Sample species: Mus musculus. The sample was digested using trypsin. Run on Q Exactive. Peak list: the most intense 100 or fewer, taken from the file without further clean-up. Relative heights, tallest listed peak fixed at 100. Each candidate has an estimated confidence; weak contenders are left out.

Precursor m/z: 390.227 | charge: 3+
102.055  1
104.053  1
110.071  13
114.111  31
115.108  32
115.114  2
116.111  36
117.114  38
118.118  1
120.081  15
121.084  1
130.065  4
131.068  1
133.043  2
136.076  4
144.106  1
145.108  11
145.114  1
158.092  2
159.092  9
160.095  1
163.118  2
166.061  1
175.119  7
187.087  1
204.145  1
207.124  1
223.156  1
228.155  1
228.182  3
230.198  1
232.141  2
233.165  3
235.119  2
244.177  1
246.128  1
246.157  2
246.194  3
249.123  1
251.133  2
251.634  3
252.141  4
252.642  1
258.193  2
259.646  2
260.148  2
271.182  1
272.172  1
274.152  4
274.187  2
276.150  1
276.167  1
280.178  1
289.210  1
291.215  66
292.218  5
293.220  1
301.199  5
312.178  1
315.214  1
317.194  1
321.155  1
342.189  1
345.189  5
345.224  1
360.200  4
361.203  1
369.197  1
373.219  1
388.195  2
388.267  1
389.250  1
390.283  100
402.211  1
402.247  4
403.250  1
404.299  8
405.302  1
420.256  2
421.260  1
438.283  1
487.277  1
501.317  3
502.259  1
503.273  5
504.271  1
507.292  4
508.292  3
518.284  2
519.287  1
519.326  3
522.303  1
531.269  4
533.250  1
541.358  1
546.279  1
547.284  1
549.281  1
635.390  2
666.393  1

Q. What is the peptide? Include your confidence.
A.
- (+144.10)-EAWPHIK(+144.10) (confidence 0.99)

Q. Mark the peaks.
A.
immonium E	102.055
immonium H	110.071
reporter	114.111
reporter	115.108
reporter	115.114
reporter	116.111
reporter	117.114
reporter 13C	118.118
intact tag	145.108
immonium W	159.092
immonium W 13C	160.095
int(PH-CO)	207.124
int(PH)	235.119
a1	246.157
y3^2	271.182
b1	274.152
y1-NH3	274.187
y1	291.215
y1 13C	292.218
y1 13C2	293.220
a2	317.194
b2	345.189
y2	404.299
y2 13C	405.302
a3	503.273
b3	531.269
y3	541.358